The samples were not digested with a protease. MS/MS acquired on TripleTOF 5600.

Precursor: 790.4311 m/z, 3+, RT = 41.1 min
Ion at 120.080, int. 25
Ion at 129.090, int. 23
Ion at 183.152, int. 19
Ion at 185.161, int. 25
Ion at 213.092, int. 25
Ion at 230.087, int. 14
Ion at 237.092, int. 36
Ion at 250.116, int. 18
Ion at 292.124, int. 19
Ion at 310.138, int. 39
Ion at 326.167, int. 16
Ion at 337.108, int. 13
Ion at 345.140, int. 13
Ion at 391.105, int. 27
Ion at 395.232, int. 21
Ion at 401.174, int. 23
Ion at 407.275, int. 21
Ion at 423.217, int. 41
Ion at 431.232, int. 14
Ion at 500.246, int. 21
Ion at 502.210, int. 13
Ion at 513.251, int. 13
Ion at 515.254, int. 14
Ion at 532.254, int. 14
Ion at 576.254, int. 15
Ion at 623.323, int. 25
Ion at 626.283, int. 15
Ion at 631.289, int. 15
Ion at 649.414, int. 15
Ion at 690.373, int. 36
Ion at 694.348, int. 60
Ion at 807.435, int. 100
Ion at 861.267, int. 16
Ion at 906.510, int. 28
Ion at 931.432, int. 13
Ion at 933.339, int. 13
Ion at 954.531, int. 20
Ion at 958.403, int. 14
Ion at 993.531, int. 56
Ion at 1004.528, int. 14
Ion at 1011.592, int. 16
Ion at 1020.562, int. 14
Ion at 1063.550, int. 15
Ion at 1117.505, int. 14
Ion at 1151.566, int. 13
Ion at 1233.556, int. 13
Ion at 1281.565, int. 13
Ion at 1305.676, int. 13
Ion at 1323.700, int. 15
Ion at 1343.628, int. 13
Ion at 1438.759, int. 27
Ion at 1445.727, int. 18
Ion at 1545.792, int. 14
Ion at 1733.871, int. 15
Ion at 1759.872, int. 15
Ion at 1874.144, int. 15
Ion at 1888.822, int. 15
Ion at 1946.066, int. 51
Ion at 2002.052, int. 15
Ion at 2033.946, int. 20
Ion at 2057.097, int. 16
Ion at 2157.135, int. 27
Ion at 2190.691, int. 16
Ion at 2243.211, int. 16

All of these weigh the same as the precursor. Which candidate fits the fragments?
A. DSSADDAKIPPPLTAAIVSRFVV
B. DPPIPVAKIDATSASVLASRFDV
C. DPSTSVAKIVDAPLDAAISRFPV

B. Match counts for b and y ions: 0 for A, 14 for B and 5 for C.

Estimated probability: 0.99
Fragment assignments: y5 = 623.32, y6 = 694.35, y7 = 807.44, y8 = 906.51, y9 = 993.53, y11 = 1151.57, y13 = 1323.70, y14 = 1438.76, y21 = 2157.14, b2 = 213.09, b3 = 310.14, b4 = 423.22, b7 = 690.37, b13 = 1305.68, y7-H2O++ = 395.23, y17-NH3 = 1733.87, b3-H2O = 292.12, b15-H2O = 1445.73, b16-NH3 = 1545.79, immonium F = 120.08